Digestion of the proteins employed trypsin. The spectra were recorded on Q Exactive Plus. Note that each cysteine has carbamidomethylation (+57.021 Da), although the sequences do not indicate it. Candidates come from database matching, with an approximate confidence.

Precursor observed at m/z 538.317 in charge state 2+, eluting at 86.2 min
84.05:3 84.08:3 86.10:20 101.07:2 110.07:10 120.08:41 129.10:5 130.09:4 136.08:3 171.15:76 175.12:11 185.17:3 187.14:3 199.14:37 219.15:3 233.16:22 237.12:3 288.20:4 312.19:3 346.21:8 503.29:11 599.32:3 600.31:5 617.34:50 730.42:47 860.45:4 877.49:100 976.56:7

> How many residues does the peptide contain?
9 residues in total.

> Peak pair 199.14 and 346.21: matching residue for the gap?
Gap 147.07: phenylalanine (F), residue mass 147.07.

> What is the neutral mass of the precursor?
1074.619 Da, the result of (m/z minus 1.00728) times 2.

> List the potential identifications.
VVFLNTQVR (high)

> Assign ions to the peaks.
877.49: y7 | 171.15: a2 | 617.34: y5 | 730.42: y6 | 120.08: imm F | 199.14: b2 | 86.10: imm L/I | 175.12: y1 | 503.29: y4 | 346.21: b3 | 976.56: y8 | 600.31: y5-17 | 84.05: imm Q-17 | 599.32: y5-18 | 101.07: imm Q